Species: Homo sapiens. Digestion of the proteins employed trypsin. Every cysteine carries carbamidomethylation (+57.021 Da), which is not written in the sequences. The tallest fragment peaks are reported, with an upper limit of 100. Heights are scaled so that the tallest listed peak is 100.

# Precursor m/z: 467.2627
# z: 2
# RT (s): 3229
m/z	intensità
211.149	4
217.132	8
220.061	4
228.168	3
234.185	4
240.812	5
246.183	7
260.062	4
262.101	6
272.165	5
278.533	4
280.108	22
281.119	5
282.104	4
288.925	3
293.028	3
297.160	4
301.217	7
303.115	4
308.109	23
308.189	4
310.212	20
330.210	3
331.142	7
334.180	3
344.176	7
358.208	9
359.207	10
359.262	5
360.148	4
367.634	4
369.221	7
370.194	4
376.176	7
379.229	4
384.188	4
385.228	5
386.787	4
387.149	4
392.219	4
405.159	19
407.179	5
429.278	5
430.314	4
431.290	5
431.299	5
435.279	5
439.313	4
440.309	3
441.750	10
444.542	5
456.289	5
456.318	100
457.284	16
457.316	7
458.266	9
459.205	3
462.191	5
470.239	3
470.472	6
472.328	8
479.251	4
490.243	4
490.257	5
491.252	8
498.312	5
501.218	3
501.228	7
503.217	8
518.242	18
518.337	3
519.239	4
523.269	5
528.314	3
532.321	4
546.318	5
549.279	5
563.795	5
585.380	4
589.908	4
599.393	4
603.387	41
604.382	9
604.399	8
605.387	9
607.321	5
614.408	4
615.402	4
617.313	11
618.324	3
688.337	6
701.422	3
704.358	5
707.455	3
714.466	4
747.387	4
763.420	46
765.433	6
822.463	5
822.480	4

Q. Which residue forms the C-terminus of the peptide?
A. Lysine [K].

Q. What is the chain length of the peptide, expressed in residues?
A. A total of 8 residues.

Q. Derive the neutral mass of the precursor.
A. Result 932.511 Da; calc: (m/z − 1.00728) × 2.

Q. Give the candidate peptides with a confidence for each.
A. GLCFPLVK (prob. 99%)

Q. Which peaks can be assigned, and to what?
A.
* 456.318 = y(4)
* 763.420 = y(6)
* 603.387 = y(5)
* 310.212 = int(PLV)
* 405.159 = int(CFP)
* 518.242 = int(LCFP)
* 457.284 = int(FPLV)
* 458.266 = precursor-H2O++
* 331.142 = b(3)
* 246.183 = y(2)
* 688.337 = b(6)
* 359.262 = y(3)

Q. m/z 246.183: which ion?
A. What appears at m/z 246.183 is y(2), namely the last 2 residues (VK), charge 1+.

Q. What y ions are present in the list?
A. y2, y3, y4, y5 and y6.